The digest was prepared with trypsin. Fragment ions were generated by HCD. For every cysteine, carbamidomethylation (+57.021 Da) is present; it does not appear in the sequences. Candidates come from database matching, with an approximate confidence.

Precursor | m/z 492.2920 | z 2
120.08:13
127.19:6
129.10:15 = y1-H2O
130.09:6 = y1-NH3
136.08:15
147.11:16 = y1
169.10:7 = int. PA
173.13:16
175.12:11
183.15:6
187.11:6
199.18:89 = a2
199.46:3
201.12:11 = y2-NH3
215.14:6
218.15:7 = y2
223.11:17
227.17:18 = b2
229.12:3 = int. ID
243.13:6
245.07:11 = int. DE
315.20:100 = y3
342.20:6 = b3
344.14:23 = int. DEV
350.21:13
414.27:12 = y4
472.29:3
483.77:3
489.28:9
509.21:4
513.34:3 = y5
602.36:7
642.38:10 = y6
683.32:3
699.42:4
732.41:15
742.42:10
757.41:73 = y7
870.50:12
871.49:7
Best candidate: IIDEVVPAK - 99%
Modified residues: none | Theoretical neutral mass: 982.5699 Da | Precursor mass error: -0.5 ppm | Share of listed intensity explained: 68% | Order taken from the database: none